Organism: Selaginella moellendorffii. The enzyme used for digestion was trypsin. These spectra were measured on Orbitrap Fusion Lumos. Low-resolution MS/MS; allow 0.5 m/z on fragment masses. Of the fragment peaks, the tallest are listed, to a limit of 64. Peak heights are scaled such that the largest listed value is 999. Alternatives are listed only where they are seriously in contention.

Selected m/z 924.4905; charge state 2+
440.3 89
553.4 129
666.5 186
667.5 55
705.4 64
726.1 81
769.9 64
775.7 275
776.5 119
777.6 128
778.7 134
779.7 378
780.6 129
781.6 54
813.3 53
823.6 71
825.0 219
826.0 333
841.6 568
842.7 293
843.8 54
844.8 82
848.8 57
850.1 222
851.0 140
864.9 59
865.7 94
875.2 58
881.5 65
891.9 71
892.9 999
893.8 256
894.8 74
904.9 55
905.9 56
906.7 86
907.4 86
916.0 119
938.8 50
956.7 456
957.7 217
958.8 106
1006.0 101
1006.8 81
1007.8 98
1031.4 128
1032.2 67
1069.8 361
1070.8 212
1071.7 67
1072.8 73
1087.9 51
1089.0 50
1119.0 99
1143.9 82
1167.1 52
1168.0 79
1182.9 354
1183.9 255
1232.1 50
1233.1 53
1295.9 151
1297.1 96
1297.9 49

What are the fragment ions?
[(440.3, "b3"), (553.4, "b4"), (666.5, "b5"), (667.5, "b5 M+1"), (779.7, "b6"), (780.6, "b6 M+1"), (823.6, "y7-H2O"), (841.6, "y7"), (842.7, "y7 M+1"), (892.9, "b7"), (893.8, "b7 M+1"), (938.8, "y8-H2O"), (956.7, "y8"), (957.7, "y8 M+1"), (1007.8, "b8"), (1069.8, "y9"), (1070.8, "y9 M+1"), (1182.9, "y10"), (1183.9, "y10 M+1"), (1295.9, "y11"), (1297.1, "y11 M+1")]

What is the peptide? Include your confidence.
- YFEIILIDPM(ox)HTAIR	near certain

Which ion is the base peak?
For m/z 892.9, the assignment is b7: the first 7 residues (YFEIILI), charge 1+.

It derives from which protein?
Ribosomal protein L15 (SELMODRAFT_270900, D8RJQ1), residues 129 to 143; it is shared, with other genes numbering 1.

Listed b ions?
b3, b4, b5, b6, b7 and b8.